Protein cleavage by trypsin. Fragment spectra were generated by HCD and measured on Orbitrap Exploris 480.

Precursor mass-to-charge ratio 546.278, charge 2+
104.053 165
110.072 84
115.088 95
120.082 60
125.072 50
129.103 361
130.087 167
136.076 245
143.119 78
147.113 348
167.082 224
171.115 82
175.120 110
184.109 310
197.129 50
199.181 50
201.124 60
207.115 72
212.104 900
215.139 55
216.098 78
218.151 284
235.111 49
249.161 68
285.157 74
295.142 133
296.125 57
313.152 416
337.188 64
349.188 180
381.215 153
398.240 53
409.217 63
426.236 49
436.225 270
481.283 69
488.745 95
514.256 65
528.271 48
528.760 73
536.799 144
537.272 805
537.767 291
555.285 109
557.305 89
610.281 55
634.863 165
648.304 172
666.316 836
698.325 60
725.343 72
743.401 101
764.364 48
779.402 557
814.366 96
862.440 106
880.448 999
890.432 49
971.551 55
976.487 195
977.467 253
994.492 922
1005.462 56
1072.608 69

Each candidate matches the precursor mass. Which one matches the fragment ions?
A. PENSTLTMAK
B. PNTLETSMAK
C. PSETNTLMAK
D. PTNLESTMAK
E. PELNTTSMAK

The answer is PNTLETSMAK, option B.

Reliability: 0.99
Ions assigned:
y_8+	880.448
y_9+	994.492
b_2+	212.104
y_6+	666.316
y_5+	537.272
y_7+	779.402
b_3+	313.152
y_1-H2O+	129.103
y_1+	147.113
a_2+	184.109
precursor-NH3++	537.767
y_2+	218.151
y_4+	436.225
y_9-NH3+	977.467
y_9-H2O+	976.487
y_3+	349.188
y_6-H2O+	648.304
y_1-NH3+	130.087
immonium M	104.053
b_3-H2O+	295.142
b_5+	555.285
y_8-H2O+	862.440
y_9-H2O++	488.745
int(NT)	216.098
a_3+	285.157
b_7-H2O+	725.343
y_2-NH3+	201.124
b_3-NH3+	296.125
int(TL)	215.139
a_4+	398.240
int(TL-H2O)	197.129
b_4+	426.236